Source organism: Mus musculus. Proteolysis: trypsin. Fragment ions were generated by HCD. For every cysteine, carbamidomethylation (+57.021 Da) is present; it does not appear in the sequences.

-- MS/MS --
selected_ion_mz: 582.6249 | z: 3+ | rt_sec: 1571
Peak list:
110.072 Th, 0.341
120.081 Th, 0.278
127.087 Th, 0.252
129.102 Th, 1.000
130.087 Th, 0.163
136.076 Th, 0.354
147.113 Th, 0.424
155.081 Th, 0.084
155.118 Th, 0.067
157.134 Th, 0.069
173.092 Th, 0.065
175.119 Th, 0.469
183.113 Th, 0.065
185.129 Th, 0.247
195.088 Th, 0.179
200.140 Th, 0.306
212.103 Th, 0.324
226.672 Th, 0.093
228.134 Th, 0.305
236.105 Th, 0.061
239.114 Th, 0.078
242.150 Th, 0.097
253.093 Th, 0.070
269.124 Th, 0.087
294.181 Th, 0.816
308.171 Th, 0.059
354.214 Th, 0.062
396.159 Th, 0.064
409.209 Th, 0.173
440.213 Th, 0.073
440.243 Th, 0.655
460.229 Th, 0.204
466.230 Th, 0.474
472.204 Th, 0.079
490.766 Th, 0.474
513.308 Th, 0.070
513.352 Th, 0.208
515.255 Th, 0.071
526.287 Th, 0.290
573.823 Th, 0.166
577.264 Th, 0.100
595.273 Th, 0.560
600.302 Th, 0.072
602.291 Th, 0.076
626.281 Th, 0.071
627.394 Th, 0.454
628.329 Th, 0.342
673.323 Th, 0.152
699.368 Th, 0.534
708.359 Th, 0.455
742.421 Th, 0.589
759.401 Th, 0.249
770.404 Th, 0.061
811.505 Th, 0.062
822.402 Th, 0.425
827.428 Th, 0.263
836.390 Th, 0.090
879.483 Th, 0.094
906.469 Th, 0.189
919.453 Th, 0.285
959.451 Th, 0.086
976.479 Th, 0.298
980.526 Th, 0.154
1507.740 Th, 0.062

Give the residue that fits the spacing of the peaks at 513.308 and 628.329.
It works out to 115.021, which fits aspartate (D) (residue mass 115.027).

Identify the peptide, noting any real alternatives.
VKGDLDAAGPNLEGDFK, 90%

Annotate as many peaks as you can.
{"120.08": "imm. F", "127.09": "internal-GP-28", "129.10": "y1-18", "130.09": "y1-17", "147.11": "y1", "155.08": "internal-GP", "200.14": "internal-NL-28", "212.10": "internal-PN", "228.13": "internal-NL", "269.12": "internal-GPN", "294.18": "y2", "409.21": "y3", "460.23": "y8^2+", "466.23": "y4", "513.31": "b5", "515.26": "y10-18^2+", "577.26": "y5-18", "595.27": "y5", "626.28": "internal-PNLEGD", "628.33": "b6", "699.37": "b7", "708.36": "y6", "770.40": "b8", "822.40": "y7", "827.43": "b9", "906.47": "b10-18", "919.45": "y8", "959.45": "y9-17", "976.48": "y9"}

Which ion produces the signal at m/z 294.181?
Peak m/z 294.181 -> y2: the last 2 residues (FK), charge 1+.